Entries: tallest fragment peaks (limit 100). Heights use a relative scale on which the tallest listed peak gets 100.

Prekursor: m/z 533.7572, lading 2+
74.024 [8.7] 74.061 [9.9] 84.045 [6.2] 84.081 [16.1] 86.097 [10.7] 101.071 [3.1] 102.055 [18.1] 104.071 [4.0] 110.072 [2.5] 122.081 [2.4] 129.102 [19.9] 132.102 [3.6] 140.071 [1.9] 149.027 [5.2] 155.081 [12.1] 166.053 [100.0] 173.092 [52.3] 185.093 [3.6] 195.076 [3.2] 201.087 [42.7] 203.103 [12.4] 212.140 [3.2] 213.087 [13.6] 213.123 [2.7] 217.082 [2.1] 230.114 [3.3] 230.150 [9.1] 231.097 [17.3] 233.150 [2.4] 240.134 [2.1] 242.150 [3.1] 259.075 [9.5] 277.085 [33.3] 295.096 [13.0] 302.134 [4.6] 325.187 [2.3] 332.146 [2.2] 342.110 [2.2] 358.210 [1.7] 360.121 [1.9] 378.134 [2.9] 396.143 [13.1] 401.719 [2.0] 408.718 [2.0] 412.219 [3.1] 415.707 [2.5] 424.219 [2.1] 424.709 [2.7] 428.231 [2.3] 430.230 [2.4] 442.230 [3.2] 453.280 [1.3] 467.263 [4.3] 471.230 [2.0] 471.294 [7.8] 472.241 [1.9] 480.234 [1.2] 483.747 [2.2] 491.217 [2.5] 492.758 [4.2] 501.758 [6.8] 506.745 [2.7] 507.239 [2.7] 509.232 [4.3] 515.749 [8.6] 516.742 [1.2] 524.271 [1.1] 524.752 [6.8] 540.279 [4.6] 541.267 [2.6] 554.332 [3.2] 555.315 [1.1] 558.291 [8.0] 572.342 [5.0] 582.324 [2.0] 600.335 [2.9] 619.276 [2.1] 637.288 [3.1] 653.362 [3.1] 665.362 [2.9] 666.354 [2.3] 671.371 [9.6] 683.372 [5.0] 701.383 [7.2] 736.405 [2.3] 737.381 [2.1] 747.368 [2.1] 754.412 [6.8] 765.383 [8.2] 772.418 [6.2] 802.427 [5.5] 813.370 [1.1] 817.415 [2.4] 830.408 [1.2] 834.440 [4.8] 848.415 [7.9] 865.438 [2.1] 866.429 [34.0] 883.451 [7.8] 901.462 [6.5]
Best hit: AETKQLTEM[Oxidation] [99%]
Mods: oxidation on M9 | Molecular formula: C43H75N11O18S | Calculated monoisotopic mass: 1065.5012 Da | Mass error: -1.3 ppm | Cleavages seen: 7 of 8 | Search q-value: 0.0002 | From protein: Transcription factor BTF3 (BTF3, P20290) | Location: 138-146 | Taxon: Homo sapiens | Order not shown by the fragments: A1-E2
Annotation: 166.053 -> y1+; 173.092 -> a2+; 201.087 -> b2+; 866.429 -> y7+; 277.085 -> y2-H2O+; 102.055 -> imm(E); 231.097 -> y2-CH4SO+; 84.081 -> imm(K-NH3); 396.143 -> y3+; 295.096 -> y2+; 86.097 -> imm(L/I); 74.061 -> imm(T); 671.371 -> b6+; 230.150 -> TK internal; 765.383 -> y6+; 558.291 -> b5+; 848.415 -> y7-H2O+; 883.451 -> b8-H2O+; 471.294 -> TKQL internal; 701.383 -> y6-CH4SO+; 501.758 -> parent-CH4SO++; 754.412 -> b7-H2O+; 524.752 -> parent-H2O++; 901.462 -> b8+; 772.418 -> b7+; 84.045 -> imm(E-H2O); 802.427 -> y7-CH4SO+; 302.134 -> b3+; 540.279 -> b5-H2O+; 509.232 -> y4+; 212.140 -> TK-H2O internal; 442.230 -> b8-H2O++; 637.288 -> y5+; 412.219 -> b4-H2O+; 242.150 -> QL internal; 653.362 -> b6-H2O+; 101.071 -> imm(Q); 378.134 -> y3-H2O+; 424.709 -> y7-H2O++; 541.267 -> b5-NH3+; 491.217 -> y4-H2O+; 430.230 -> b4+; 332.146 -> y3-CH4SO+; 619.276 -> y5-H2O+; 747.368 -> y6-H2O+; 472.241 -> QLTE internal; 358.210 -> TKQ internal

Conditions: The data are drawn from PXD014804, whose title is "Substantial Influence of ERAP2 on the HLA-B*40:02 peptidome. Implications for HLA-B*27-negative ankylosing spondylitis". Biological source: Homo sapiens. Recorded for this sample: strain: HMy2.C1R transfected with HLA-B*40:02; material: B lymphoblastoid cells; extract: HLA class I-bound peptides (W6/32 immunoaffinity, acid elution). No protease was added before measurement. The instrument in this experiment was Q Exactive; ions were fragmented by HCD.